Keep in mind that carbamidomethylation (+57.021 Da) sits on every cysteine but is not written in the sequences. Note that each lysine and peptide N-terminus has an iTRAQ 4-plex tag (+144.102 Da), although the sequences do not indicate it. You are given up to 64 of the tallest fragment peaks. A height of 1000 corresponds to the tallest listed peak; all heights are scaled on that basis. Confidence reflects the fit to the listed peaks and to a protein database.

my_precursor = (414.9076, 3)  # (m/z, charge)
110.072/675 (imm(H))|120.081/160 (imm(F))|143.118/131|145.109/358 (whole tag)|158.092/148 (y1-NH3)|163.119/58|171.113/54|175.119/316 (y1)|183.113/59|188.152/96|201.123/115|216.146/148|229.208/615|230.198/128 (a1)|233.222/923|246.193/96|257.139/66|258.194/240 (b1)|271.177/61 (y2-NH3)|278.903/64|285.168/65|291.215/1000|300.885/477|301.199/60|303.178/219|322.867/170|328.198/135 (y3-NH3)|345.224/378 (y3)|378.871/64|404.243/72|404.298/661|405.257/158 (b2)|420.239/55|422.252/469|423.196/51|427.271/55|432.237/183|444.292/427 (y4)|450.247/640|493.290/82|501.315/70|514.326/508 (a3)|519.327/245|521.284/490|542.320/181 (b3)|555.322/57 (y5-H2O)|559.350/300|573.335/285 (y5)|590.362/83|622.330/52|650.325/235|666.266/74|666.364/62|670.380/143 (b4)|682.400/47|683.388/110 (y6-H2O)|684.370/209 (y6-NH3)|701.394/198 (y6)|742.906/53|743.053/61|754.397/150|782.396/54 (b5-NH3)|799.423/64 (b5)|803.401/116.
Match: LFHQEVGIR
How sure: 0.99
Chemical formula: C54[13C]3H91N16[15N]O14; Theoretical neutral mass: 1241.7002 Da; Error: +0.6 ppm; Share of listed intensity explained: 36%; Bond coverage: 7 of 8; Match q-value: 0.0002; Stretches of unproven order: G7-I8

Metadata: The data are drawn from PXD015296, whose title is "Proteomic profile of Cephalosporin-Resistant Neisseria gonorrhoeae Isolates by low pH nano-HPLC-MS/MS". Biological source: Neisseria gonorrhoeae. Cells grown 20 h on GC agar, lysed in urea/SDS with sonication, reduced, alkylated, acetone-precipitated, trypsin-digested, iTRAQ 4plex labelled and pooled; high-pH RP fractionation into 12 fractions; nano-LC C18 on Q Exactive. Conditions of this sample: material: cells; medium: GC agar; time: 20 h growth; extract: whole-cell lysate, tryptic peptides; itraq channels: reference strain ATCC 49226 (114) and three cephalosporin-resistant clinical isolates (115, 116, 117). The proteins underwent trypsin digestion. The instrument was Q Exactive.